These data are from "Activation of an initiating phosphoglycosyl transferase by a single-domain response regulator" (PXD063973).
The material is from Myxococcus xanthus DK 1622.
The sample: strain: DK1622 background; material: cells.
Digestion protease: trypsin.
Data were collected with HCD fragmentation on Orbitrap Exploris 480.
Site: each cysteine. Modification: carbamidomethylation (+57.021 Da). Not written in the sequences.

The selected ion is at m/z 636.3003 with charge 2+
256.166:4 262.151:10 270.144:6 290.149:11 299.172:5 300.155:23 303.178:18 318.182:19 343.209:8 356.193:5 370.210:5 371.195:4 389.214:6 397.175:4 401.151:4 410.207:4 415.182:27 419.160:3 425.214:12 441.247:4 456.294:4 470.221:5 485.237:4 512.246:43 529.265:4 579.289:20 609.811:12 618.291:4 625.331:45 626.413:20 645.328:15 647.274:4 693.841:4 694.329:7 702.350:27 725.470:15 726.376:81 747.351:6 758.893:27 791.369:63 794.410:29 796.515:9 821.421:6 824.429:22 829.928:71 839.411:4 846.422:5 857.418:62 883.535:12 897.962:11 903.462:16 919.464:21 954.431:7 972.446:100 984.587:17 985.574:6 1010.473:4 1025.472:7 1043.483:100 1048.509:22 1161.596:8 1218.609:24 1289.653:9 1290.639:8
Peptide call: DLADMTLSYSR, very high
Mods: none
Molecular formula: C53H86N14O20S
Calculated monoisotopic mass: 1270.5864 Da
Error: -0.2 ppm
Share of listed intensity explained: 45%
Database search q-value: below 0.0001
From protein: Peptidase, U32 family (MXAN_5839, Q1D047)
Protein's organism: Myxococcus xanthus
Observed mass: 1270.586 Da
Ions assigned: 262.151 (y(2)), 300.155 (b(3)), 397.175 (b(4)-H2O), 415.182 (b(4)), 419.160 (int(ADMT)), 425.214 (y(3)), 512.246 (y(4)), 625.331 (y(5)), 647.274 (b(6)), 726.376 (y(6)), 839.411 (y(7)-H2O), 857.418 (y(7)), 954.431 (y(8)-H2O), 972.446 (y(8)), 1025.472 (y(9)-H2O), 1043.483 (y(9))
Probable co-eluting peptide: VFAALNAGLEKPDFEQR, charge 3, m/z 635.67; its peaks: 303.178 (y(2)), 318.182 (b(3)), 579.289 (y(4)), 791.369 (y(6)), 919.464 (y(7)), 1048.509 (y(8)), 1161.596 (y(9)), 1218.609 (y(10)), 1289.653 (y(11))